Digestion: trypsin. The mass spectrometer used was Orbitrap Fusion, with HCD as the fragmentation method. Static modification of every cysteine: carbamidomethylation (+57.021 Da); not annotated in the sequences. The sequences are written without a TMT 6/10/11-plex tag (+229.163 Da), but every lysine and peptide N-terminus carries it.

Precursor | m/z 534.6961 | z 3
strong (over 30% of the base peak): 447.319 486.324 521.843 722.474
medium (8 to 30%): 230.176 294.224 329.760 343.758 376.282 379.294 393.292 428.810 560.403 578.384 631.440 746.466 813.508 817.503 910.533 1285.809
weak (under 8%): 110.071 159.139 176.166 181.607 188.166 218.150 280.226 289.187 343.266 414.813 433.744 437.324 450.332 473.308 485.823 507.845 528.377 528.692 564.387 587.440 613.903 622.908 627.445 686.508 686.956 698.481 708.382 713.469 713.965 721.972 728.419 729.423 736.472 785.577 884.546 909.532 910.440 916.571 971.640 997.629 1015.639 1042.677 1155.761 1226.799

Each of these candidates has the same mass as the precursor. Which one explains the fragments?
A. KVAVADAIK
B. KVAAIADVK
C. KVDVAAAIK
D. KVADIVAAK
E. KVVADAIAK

E; KVVADAIAK. Matches among the b and y ions: 12 for A, 7 for B, 13 for C, 10 for D and 21 for E.

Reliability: confident, 99%
Peaks accounted for: b1²⁺ = 294.22, b2²⁺ = 343.76, y1 = 376.28, b3²⁺ = 393.29, b4²⁺ = 428.81, y2 = 447.32, b5²⁺ = 486.32, b6²⁺ = 521.84, p-H2O³⁺ = 528.69, y3 = 560.40, b7²⁺ = 578.38, b1 = 587.44, b8²⁺ = 613.90, y4 = 631.44, b2 = 686.51, y5 = 746.47, b3 = 785.58, y6 = 817.50, y7 = 916.57, b5 = 971.64, y8-H2O = 997.63, y8 = 1015.64, b6 = 1042.68, b7 = 1155.76, b8 = 1226.80